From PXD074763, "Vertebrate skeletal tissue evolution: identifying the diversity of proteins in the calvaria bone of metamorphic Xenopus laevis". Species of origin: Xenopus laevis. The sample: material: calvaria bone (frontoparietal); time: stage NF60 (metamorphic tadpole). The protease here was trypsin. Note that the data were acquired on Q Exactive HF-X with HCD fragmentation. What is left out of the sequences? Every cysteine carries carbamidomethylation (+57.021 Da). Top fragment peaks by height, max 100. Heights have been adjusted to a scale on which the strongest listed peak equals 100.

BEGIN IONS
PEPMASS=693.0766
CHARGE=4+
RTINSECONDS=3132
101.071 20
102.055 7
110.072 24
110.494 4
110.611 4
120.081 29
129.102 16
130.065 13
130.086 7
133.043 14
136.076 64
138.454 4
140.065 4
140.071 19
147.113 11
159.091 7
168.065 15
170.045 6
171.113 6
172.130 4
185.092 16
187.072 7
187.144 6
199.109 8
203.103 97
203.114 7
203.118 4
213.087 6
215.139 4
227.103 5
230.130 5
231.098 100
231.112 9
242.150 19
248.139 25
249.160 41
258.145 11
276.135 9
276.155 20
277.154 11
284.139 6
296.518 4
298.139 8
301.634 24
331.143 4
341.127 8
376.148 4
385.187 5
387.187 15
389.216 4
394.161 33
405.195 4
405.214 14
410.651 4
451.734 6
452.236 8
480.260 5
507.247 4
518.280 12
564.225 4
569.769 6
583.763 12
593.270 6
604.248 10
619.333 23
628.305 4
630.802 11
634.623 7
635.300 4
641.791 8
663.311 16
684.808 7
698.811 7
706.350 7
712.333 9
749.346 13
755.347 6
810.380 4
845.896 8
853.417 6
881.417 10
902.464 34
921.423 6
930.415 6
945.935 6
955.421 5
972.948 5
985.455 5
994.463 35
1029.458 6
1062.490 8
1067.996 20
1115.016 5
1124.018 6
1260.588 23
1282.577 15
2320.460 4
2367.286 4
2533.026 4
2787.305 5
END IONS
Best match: no peptide assigned
Precursor neutral mass: 2768.277 Da